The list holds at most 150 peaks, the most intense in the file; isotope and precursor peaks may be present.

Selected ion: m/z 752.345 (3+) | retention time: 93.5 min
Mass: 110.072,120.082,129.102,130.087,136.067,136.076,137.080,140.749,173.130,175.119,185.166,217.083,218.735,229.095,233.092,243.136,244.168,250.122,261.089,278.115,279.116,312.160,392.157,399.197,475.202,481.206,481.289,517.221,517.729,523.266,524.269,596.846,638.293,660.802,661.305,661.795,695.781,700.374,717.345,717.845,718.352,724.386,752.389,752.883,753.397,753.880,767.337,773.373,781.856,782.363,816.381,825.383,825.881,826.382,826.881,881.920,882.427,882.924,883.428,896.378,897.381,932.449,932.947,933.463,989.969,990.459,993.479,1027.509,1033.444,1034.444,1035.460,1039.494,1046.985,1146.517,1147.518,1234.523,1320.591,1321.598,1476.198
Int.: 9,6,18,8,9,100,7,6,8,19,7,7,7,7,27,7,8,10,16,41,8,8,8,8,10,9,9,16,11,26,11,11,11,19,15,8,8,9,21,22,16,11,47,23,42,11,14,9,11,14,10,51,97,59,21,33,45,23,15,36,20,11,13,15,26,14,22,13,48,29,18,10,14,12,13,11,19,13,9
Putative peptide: YNNTISELSSLHEEDSNFR (prob. 99%)
Modifications: none
Theoretical neutral mass: 2254.0138 Da
Bond coverage: 14 of 18
Species: Homo sapiens
Order not fixed by the main ion series: Y1-N2, S16-F18
Peak assignments: 136.076 -> immonium Y, 825.881 -> y14^2 M+1, 826.382 -> y14^2 M+2, 825.383 -> y14^2, 1033.444 -> y8, 882.427 -> y15^2 M+1, 278.115 -> b2, 896.378 -> y7, 881.920 -> y15^2, 1034.444 -> y8 M+1, 523.266 -> y4, 882.924 -> y15^2 M+2, 717.845 -> y12^2 M+1, 826.881 -> y14^2 M+3, 717.345 -> y12^2, 897.381 -> y7 M+1, 175.119 -> y1, 1320.591 -> y11, 660.802 -> y11^2, 517.221 -> y8^2, 718.352 -> y12^2 M+2, 261.089 -> b2-NH3, 661.305 -> y11^2 M+1, 883.428 -> y15^2 M+3, 782.363 -> y13^2 M+1, 767.337 -> y6, 932.947 -> y16^2 M+1, 1147.518 -> y9 M+1, 1321.598 -> y11 M+1, 1146.517 -> y9, 781.856 -> y13^2, 932.449 -> y16^2, 524.269 -> y4 M+1, 638.293 -> y5, 816.381 -> y14-H2O^2, 250.122 -> a2, 475.202 -> b4-H2O, 110.072 -> immonium H, 279.116 -> b2 M+1, 392.157 -> b3, 229.095 -> internal NN, 217.083 -> internal SE, 137.080 -> immonium Y M+1, 243.136 -> internal EL, 120.082 -> immonium F

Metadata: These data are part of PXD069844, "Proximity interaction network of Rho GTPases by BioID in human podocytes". Sample origin: Homo sapiens. Experimental condition: material: immortalized podocytes, streptavidin pulldown; treatment: BioID bait Cdc42; genotype: wild type. The enzyme used for digestion was trypsin. Instrument | Orbitrap Fusion.